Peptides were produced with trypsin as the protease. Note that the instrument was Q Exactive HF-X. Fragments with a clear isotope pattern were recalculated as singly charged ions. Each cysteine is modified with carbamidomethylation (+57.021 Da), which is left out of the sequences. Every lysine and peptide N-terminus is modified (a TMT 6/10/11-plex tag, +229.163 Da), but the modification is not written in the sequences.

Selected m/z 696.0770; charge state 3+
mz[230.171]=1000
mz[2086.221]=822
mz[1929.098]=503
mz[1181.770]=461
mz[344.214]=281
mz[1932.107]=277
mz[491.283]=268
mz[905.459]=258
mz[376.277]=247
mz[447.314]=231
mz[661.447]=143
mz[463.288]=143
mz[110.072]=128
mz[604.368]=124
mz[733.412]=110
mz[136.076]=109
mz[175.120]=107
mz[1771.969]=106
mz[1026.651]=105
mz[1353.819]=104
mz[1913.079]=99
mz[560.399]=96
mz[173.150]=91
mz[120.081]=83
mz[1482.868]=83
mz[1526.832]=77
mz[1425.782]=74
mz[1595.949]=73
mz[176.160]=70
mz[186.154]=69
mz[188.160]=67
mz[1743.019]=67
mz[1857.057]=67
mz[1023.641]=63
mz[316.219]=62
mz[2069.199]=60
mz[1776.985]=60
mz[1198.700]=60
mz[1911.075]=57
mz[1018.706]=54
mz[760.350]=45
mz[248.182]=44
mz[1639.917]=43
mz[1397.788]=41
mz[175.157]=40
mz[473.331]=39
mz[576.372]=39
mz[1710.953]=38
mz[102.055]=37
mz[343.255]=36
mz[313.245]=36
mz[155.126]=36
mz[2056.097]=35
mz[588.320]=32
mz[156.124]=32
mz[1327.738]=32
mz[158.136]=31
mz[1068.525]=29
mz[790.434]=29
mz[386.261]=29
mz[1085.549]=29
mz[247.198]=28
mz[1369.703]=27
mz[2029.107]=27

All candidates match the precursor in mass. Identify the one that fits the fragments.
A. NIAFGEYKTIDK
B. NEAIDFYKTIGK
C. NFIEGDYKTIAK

Candidate C.

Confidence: high, 99%
Peaks accounted for: cleaved tag 230.171, p 2086.221, y6 1181.770, b1 344.214, b2 491.283, b6 905.459, y1 376.277, y2 447.314, y4 661.447, a2 463.288, b3 604.368, b4 733.412, imm. Y 136.076, y8 1353.819, y3 560.399, imm. F 120.081, y9 1482.868, b9 1526.832, b8 1425.782, y10 1595.949, y11 1743.019, a1 316.219, y5 1018.706, b10 1639.917, a8 1397.788, a3 576.372, b11 1710.953, imm. E 102.055, b7 1068.525, b5 790.434